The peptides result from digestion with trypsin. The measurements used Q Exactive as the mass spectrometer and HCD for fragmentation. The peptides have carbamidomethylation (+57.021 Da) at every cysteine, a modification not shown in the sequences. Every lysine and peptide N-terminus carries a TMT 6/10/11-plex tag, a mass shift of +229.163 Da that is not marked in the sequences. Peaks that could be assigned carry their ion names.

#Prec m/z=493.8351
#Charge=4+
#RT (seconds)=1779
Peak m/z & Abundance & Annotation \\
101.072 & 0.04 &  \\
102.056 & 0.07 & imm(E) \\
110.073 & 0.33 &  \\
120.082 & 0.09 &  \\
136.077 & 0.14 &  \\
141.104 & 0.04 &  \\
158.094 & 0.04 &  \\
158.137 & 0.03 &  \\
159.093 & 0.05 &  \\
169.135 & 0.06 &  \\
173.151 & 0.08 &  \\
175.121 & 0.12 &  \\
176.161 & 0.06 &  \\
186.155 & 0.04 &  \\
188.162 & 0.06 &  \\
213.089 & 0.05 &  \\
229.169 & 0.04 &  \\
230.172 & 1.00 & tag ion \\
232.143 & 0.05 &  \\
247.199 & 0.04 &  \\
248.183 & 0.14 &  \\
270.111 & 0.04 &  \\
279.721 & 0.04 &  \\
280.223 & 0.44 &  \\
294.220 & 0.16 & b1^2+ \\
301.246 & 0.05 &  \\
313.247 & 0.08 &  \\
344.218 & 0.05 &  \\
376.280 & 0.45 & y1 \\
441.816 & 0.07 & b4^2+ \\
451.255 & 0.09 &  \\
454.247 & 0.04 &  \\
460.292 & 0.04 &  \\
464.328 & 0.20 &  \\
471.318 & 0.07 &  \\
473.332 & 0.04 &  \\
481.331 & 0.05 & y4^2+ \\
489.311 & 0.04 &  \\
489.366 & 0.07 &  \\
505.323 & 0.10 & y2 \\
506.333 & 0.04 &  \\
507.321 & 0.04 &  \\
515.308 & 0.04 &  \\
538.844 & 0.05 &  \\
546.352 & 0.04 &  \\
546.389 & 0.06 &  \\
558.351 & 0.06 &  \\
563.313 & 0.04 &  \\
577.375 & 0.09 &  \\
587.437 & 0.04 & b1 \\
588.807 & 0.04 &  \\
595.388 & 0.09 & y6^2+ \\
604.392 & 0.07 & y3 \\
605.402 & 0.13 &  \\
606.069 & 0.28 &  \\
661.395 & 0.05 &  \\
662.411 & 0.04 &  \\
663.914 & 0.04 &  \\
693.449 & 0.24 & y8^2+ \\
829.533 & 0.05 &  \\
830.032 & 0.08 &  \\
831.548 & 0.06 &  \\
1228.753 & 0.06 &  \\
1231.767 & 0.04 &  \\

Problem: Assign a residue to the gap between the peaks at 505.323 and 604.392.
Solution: The difference is 99.069, which corresponds to valine (V), residue mass 99.068.

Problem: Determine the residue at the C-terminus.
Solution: Lysine, symbol K.

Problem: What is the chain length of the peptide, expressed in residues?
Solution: Residues: 9.

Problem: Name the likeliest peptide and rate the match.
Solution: KPVVEKVEK, 99%